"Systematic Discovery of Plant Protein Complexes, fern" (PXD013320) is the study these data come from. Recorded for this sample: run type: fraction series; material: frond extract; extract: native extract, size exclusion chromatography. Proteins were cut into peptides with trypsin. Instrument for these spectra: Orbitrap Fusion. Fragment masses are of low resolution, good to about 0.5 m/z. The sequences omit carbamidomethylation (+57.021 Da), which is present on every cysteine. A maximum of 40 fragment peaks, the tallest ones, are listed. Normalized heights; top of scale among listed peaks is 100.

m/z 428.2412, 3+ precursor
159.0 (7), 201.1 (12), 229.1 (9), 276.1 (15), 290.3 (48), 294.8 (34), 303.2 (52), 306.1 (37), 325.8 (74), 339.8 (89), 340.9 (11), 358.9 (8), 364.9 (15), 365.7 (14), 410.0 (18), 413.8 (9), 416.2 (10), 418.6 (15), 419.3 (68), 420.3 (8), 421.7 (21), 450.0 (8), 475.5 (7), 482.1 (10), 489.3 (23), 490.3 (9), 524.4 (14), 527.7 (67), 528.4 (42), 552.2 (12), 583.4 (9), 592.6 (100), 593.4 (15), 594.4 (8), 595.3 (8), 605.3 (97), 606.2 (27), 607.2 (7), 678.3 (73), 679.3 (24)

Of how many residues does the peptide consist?
10 residues in total.

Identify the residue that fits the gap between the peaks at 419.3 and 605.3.
The spacing comes out at 186.0. That corresponds to tryptophan (W), residue mass 186.1.

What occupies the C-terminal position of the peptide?
R, that is, arginine.

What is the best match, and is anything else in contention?
VERPPVWLMR
Reliability: confident
Other candidates: -

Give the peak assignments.
imm(W) (159.0) | a2 (201.1) | b2 (229.1) | b5++ (290.3) | y4++ (303.2) | y2 (306.1) | b6++ (339.8) | y3 (419.3) | y3 isotope (420.3) | y7++ (450.0) | b4 (482.1) | b8++ (489.3) | y8++ (527.7) | y9-H2O++ (583.4) | y9++ (592.6) | y4 (605.3) | y4 isotope (606.2) | b6 (678.3) | b6 isotope (679.3)

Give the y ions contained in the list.
y2, y3, y4, y7, y8 and y9.